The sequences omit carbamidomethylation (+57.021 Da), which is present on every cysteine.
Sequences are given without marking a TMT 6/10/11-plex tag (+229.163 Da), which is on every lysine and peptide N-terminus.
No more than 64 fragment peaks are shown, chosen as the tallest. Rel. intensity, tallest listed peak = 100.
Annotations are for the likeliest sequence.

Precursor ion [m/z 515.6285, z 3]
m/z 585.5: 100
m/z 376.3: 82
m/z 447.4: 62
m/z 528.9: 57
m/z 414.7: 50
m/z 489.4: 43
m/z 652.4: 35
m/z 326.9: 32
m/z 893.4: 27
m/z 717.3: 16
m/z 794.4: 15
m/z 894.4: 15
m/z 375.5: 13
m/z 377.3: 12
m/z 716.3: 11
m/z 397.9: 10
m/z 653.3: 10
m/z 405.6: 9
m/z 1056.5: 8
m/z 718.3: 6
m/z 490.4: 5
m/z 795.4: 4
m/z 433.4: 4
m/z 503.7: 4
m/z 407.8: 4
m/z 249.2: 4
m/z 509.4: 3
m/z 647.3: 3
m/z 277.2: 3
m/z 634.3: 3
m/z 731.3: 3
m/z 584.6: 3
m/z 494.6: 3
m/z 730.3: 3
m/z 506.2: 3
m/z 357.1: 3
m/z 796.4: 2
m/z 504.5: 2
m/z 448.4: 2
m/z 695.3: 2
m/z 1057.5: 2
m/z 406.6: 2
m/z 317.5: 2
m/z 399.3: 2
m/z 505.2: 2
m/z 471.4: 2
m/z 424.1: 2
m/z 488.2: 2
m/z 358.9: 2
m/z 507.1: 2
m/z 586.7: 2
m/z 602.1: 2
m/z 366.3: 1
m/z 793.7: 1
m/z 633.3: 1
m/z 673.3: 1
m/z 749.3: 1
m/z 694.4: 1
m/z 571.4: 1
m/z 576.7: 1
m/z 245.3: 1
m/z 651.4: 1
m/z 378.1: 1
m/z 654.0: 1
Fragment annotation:
m/z 376.3: y(1)+ +K
m/z 489.4: y(2)+ +L
m/z 652.4: y(3)+ +Y
m/z 326.9: y(3)++
m/z 647.3: b(4)+
m/z 794.4: b(5)+ +F
m/z 397.9: b(5)++
m/z 893.4: b(6)+ +V
m/z 447.4: b(6)++
m/z 1056.5: b(7)+ +Y
m/z 528.9: b(7)++
m/z 585.5: b(8)++ +L
m/z 634.3: y(3)-H2O+
m/z 377.3: y(1)+ M+1
m/z 490.4: y(2)+ M+1
m/z 653.3: y(3)+ M+1
m/z 795.4: b(5)+ M+1
m/z 894.4: b(6)+ M+1
m/z 1057.5: b(7)+ M+1
Proposed sequence: NTSDFVYLK
Posterior probability: 0.99
PTMs: only the fixed ones | Molecular formula: C66[13C]8H115N13[15N]2O20 | From protein: Disks large homolog 1 (DLG1, Q12959) | Location: 393-401 | Observed mass: 1543.864 Da | Residues the ladder does not order: N1-D4

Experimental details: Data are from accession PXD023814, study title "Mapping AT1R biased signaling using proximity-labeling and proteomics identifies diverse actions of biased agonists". The sample was prepared from Homo sapiens. Sample conditions: material: cells (streptavidin-enriched proximity-labeled proteins); genotype: doxycycline-inducible AT1R-APEX overexpression; extract: biotin-streptavidin enrichment; method: TMT multiplexed labeling, Orbitrap. Proteins were subjected to digestion with trypsin. For these spectra the fragmentation method was CID. Fragments were measured at unit resolution, so match them within 0.5 m/z.